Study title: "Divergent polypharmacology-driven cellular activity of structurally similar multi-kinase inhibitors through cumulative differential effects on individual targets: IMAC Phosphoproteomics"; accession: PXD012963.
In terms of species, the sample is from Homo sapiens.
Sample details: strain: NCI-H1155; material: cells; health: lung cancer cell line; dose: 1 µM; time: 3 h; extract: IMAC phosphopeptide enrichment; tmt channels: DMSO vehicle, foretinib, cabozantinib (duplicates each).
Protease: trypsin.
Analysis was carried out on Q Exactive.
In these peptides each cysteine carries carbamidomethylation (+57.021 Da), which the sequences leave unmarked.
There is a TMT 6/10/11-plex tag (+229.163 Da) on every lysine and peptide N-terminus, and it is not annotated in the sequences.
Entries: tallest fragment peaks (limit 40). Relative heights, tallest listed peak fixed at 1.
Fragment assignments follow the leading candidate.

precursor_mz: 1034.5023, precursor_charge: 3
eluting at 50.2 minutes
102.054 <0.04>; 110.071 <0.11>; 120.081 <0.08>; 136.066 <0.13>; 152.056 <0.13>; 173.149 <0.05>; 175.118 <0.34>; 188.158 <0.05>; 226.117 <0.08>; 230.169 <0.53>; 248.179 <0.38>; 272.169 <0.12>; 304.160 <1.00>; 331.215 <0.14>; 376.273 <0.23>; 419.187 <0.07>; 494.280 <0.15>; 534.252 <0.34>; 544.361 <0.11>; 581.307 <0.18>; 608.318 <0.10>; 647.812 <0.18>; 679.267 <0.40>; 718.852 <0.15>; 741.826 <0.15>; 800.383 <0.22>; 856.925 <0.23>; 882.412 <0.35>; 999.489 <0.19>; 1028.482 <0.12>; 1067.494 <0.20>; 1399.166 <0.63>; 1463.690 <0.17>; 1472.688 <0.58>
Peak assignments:
102.054,E immonium
175.118,y1
230.169,whole tag
304.160,y2
331.215,b1
419.187,y3
494.280,b2
581.307,b3
679.267,y5
741.826,y10^2
882.412,b5
1067.494,b7
Assignment: TYSWDNAQVILVGNKCDMEDER, probability 0.45; alternatively TYSWDNAQVLLVGNKCDMEDER, probability 0.45